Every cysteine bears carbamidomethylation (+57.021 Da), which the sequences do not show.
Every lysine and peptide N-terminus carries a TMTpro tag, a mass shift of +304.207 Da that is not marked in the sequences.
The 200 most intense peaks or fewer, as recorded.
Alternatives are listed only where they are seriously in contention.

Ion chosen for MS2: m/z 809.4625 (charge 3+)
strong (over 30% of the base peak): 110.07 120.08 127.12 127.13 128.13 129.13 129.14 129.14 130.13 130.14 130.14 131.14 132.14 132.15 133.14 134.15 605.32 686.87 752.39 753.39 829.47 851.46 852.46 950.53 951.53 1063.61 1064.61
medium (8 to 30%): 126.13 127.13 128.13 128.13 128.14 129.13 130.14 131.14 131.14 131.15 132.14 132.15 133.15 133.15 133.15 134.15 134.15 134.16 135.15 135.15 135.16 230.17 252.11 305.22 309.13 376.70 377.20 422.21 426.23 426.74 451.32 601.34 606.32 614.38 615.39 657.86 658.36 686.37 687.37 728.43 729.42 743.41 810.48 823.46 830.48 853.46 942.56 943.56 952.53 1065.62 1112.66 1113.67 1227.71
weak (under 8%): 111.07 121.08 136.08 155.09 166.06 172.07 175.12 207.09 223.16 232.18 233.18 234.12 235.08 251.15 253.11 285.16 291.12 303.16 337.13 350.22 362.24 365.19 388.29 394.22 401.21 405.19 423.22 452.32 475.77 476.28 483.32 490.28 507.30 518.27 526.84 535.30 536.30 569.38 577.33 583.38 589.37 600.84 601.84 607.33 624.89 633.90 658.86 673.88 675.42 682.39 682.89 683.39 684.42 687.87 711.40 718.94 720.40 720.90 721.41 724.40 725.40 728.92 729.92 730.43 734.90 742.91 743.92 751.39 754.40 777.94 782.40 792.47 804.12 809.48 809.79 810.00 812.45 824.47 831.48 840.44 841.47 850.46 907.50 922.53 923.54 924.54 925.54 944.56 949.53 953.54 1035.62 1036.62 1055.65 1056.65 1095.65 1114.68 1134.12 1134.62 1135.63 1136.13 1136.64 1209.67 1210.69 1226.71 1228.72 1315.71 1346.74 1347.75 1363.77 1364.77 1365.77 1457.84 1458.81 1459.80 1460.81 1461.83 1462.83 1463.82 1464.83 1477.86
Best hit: GNEFVVIHNGIITNYK
Conf.: confident
Molecular formula: C99[13C]14H178N24[15N]4O30
Monoisotopic mass: 2425.3615 Da
Bonds covered: 15 of 15
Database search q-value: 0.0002
Precursor neutral mass: 2425.366 Da
Residues the ladder does not order: none
Assignments: 110.07 imm H | 111.07 imm H 13C | 120.08 imm F | 121.08 imm F 13C | 126.13 reporter | 127.12 reporter | 127.13 reporter | 127.13 reporter | 128.13 reporter | 128.13 reporter | 128.13 reporter | 128.14 reporter | 129.13 reporter | 129.13 reporter | 129.14 reporter | 129.14 reporter | 130.13 reporter | 130.14 reporter | 130.14 reporter | 130.14 reporter | 131.14 reporter | 131.14 reporter | 131.14 reporter | 131.15 reporter | 132.14 reporter | 132.14 reporter | 132.15 reporter | 132.15 reporter | 133.14 reporter | 133.15 reporter | 133.15 reporter | 133.15 reporter | 134.15 reporter | 134.15 reporter | 134.15 reporter | 134.16 reporter | 135.15 reporter | 135.15 reporter | 135.16 reporter | 136.08 imm Y | 172.07 internal-NG | 223.16 internal-IH-28 | 251.15 internal-IH | 252.11 internal-HN | 253.11 internal-HN 13C | 285.16 internal-NGI | 305.22 cleaved tag | 309.13 internal-HNG | 350.22 internal-VIH | 362.24 b1 | 365.19 internal-IHN | 422.21 internal-IHNG | 423.22 internal-IHNG 13C | 451.32 y1 | 452.32 y1 13C | 476.28 b2 | 577.33 a3 | 600.84 b8(2+) | 601.34 b8(2+) 13C | 601.84 b8(2+) 13C2 | 605.32 b3 | 606.32 b3 13C | 607.33 b3 13C2 | 614.38 y2 | 615.39 y2 13C | 657.86 b9(2+) | 658.36 b9(2+) 13C | 658.86 b9(2+) 13C2 | 673.88 y9-17(2+) | 682.39 y9(2+) | 686.37 b10(2+) | 686.87 b10(2+) 13C | 687.37 b10(2+) 13C2 | 687.87 b10(2+) 13C3 | 711.40 y3-17 | 724.40 a4 | 725.40 a4 13C | 728.43 y3 | 742.91 b11(2+) | 752.39 b4 | 753.39 b4 13C | 754.40 b4 13C2 | 812.45 y4-17 | 823.46 a5 | 824.47 a5 13C | 829.47 y4 | 830.48 y4 13C | 831.48 y4 13C2 | 841.47 b13-17(2+) | 851.46 b5 | 852.46 b5 13C | 853.46 b5 13C2 | 922.53 a6 | 923.54 a6 13C | 924.54 a6 13C2 | 925.54 y5-17 | 942.56 y5 | 943.56 y5 13C | 944.56 y5 13C2 | 950.53 b6 | 951.53 b6 13C | 952.53 b6 13C2 | 953.54 b6 13C3 | 1035.62 a7 | 1036.62 a7 13C | 1055.65 y6 | 1056.65 y6 13C | 1063.61 b7 | 1064.61 b7 13C | 1065.62 b7 13C2 | 1095.65 y7-17 | 1112.66 y7 | 1113.67 y7 13C | 1114.68 y7 13C2 | 1226.71 y8 | 1227.71 y8 13C | 1228.72 y8 13C2 | 1346.74 y9-17 | 1347.75 y9-17 13C | 1363.77 y9 | 1364.77 y9 13C | 1365.77 y9 13C2

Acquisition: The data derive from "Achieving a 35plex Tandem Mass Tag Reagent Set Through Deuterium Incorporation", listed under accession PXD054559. Source species: Homo sapiens. Sample conditions: material: cells. Digestion protease: trypsin. Fragmented using HCD.